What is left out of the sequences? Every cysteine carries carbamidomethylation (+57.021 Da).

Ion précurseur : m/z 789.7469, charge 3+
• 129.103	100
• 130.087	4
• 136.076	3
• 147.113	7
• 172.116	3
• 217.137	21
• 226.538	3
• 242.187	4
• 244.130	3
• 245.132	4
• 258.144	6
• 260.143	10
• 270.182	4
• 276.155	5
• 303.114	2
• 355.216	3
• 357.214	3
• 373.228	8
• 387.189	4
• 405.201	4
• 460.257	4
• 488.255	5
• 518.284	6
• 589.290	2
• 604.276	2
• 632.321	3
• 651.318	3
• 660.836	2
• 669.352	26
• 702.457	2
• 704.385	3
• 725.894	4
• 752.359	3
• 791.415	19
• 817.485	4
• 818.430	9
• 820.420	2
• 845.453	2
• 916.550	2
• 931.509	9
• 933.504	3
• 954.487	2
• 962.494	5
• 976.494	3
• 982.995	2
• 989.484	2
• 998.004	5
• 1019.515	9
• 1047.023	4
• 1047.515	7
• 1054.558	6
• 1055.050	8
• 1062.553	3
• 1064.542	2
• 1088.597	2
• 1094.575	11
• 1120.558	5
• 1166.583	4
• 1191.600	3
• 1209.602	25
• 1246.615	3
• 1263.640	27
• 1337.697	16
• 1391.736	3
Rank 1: MKLSTMGNLKPFGPLYENAQK
Chance of being right: 0.99
Next best: nothing close
Modified residues: none
Monoisotopic mass: 2366.2127 Da
Intensity explained: 48%
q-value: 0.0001
Protein's organism: Fervidobacterium pennivorans
Peak annotations: 129.103 -> y1-18, 1263.640 -> y11, 260.143 -> b2, 1019.515 -> y9, 373.228 -> b3, 147.113 -> y1, 1054.558 -> y19(2+), 258.144 -> y2-17, 998.004 -> y18(2+), 962.494 -> y8, 130.087 -> y1-17, 460.257 -> b4, 1166.583 -> y10, 1047.023 -> b19(2+), 752.359 -> y6, 1246.615 -> y11-17, 632.321 -> y11(2+), 976.494 -> b9, 355.216 -> b3-18, 136.076 -> Y immonium, 1391.736 -> y12, 303.114 -> internal MGN, 589.290 -> y5, 954.487 -> b17(2+), 989.484 -> y18-17(2+)

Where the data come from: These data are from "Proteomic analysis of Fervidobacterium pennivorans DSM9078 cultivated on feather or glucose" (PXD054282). The sample material stems from Fervidobacterium pennivorans DSM 9078. Sample conditions: strain: DSM 9078; genome: CP003260. The digesting enzyme was trypsin. Run on Orbitrap Exploris 480.